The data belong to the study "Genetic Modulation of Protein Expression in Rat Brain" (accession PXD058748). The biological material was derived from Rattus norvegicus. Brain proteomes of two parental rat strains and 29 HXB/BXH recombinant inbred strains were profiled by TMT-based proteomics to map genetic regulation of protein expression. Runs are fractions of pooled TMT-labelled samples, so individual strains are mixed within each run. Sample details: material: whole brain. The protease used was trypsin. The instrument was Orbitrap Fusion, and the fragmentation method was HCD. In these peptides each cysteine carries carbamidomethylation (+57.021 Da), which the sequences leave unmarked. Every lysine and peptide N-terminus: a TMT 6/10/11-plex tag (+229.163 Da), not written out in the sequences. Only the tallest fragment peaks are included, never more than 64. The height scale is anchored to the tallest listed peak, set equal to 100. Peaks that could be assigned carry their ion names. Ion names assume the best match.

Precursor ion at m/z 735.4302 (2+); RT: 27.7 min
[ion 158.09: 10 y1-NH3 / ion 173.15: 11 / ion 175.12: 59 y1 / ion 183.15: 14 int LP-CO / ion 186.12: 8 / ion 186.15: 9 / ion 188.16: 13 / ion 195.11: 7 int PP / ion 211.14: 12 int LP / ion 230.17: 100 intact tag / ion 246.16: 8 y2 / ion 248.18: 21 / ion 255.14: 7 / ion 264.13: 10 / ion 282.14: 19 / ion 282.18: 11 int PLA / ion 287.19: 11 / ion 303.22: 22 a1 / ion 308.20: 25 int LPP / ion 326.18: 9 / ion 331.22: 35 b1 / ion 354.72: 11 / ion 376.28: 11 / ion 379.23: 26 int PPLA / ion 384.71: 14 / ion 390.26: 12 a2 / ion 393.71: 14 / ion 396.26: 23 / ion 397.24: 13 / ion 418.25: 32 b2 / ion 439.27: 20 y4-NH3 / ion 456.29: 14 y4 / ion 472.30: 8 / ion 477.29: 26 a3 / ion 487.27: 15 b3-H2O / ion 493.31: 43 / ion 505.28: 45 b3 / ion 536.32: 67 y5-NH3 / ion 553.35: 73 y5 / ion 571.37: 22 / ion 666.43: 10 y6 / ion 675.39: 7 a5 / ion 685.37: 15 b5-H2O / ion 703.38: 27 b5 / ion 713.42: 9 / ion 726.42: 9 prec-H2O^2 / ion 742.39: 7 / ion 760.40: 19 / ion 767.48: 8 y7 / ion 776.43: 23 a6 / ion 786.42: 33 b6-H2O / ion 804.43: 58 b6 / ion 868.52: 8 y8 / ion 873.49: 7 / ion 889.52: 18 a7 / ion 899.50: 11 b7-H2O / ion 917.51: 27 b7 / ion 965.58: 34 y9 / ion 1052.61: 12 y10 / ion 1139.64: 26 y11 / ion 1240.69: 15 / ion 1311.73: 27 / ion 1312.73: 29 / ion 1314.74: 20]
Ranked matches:
- TSSPTTLPPLAR (confidence 0.99)
Error: +0.4 ppm
Matched intensity: 70%
Bond coverage: 10 of 11
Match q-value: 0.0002
Order not shown by the fragments: P9-L10